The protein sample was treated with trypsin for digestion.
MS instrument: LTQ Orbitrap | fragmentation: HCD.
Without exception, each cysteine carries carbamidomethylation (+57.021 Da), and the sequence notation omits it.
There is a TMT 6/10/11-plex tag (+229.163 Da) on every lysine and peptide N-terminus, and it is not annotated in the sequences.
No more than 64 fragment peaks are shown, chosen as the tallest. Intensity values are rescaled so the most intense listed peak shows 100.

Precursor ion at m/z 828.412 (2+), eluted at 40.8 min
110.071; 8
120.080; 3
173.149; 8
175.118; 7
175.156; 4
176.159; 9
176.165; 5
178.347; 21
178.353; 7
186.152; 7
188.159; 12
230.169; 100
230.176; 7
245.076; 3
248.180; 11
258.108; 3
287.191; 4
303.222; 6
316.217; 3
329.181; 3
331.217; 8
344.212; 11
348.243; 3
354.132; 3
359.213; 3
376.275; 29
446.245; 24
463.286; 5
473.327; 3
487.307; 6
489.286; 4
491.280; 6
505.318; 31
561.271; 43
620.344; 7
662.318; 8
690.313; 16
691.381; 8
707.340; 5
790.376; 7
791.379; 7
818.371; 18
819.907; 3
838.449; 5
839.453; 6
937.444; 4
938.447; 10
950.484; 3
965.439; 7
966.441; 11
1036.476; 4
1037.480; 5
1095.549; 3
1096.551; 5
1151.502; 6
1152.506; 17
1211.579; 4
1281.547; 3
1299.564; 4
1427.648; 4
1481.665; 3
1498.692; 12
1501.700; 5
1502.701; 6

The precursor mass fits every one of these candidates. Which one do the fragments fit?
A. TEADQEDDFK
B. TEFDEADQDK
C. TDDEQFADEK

C
A count of matched b and y ions gives 2 for A, 3 for B and 14 for C.

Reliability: 99%
Peak annotations: 376.275: y1; 505.318: y2; 620.344: y3; 691.381: y4; 838.449: y5; 1095.549: y7; 331.217: b1; 446.245: b2; 561.271: b3; 690.313: b4; 818.371: b5; 965.439: b6; 1036.476: b7; 1151.502: b8; 487.307: y2-H2O; 303.222: a1; 662.318: a4; 790.376: a5; 937.444: a6; 120.080: immonium F; 230.169: intact tag; 791.379: a5 iso1